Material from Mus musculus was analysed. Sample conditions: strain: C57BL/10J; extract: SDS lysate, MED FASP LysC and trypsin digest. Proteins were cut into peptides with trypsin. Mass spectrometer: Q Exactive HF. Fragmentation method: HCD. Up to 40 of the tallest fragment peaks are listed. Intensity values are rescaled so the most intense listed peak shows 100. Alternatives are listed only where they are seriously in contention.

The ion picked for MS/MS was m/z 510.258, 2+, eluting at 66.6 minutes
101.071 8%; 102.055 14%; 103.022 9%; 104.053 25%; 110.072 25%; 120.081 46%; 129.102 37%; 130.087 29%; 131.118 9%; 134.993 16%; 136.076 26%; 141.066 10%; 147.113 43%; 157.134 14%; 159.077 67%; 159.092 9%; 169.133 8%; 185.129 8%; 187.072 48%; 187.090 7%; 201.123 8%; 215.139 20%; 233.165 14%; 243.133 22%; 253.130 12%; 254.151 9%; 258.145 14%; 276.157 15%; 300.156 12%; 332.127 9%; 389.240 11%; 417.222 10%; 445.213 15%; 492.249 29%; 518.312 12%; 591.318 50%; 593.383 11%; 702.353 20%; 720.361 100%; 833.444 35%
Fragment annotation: y1 +K at 147.113 | y2 +E at 276.157 | y3 +L at 389.240 | y4 +C at 492.249 | y5 +V at 591.318 | y6 +E at 720.361 | y7 +I at 833.444 | y7(2+) at 417.222 | b2 +DA at 187.072 | b3 +I at 300.156 | y1-H2O at 129.102 | y1-NH3 at 130.087 | y2-H2O at 258.145 | y6-H2O at 702.353 | a2 at 159.077 | AI-CO internal at 157.134 | AI internal at 185.129 | IE-CO internal at 215.139 | IE internal at 243.133 | EVC internal at 332.127 | IEVC internal at 445.213 | imm. E at 102.055
Best candidate: DAIEVCLEK
Reliability: 0.99
Modifications: none | Calculated mass: 1018.5005 Da | Matched intensity: 70% | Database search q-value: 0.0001